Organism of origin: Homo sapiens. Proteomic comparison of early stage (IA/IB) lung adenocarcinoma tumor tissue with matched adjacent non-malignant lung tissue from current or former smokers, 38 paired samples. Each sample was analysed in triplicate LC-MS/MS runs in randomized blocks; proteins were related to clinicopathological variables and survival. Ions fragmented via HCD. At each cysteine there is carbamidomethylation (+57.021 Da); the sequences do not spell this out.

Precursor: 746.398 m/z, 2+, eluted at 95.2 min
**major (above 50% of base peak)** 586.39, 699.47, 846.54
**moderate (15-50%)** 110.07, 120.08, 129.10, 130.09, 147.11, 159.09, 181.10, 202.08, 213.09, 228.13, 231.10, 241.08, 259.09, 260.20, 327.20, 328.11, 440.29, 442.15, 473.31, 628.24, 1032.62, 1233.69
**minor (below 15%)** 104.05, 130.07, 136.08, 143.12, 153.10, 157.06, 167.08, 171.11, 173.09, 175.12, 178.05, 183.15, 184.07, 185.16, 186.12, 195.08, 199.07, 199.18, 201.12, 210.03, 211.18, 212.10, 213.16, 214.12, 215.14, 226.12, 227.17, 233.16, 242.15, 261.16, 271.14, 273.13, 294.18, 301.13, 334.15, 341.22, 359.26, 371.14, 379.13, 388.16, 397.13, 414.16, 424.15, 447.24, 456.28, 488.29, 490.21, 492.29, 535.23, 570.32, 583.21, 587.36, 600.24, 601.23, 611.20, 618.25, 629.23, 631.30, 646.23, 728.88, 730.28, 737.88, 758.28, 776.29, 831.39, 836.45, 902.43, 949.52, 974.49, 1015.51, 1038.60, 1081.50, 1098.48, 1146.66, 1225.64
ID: EESNWFIINVIK [99%]
Formula: C70H106N16O20
Share of listed intensity explained: 66%
Cleavages seen: 10 of 11
Protein match: Prenylcysteine oxidase 1 (PCYOX1, Q9UHG3)
Protein positions: 129-140
Taxon: Homo sapiens
Measured neutral mass: 1490.781 Da
Order taken from the database: none
Peak annotations:
  147.11 y1+ +K
  260.20 y2+ +I
  359.26 y3+ +V
  473.31 y4+ +N
  586.39 y5+ +I
  699.47 y6+ +I
  846.54 y7+ +F
  1032.62 y8+ +W
  1146.66 y9+ +N
  1233.69 y10+ +S
  259.09 b2+ +EE
  129.10 y1-H2O+
  130.09 y1-NH3+
  456.28 y4-NH3+
  241.08 b2-H2O+
  328.11 b3-H2O+
  442.15 b4-H2O+
  628.24 b5-H2O+
  776.29 b6-NH3+
  231.10 a2+
  737.88 prec-NH3++
  184.07 internal SN-H2O
  185.16 internal VI-CO
  186.12 internal NV-CO
  199.18 internal II-CO
  202.08 internal SN
  213.16 internal VI
  214.12 internal NV
  227.17 internal II
  228.13 internal IN
  233.16 internal FI-CO
  261.16 internal FI
  273.13 internal NW-CO
  301.13 internal NW
  327.20 internal INV
  334.15 internal WF
  341.22 internal IIN
  388.16 internal SNW
  440.29 internal IINV
  447.24 internal WFI
  488.29 internal FIIN
  535.23 internal SNWF
  120.08 F immonium
  159.09 W immonium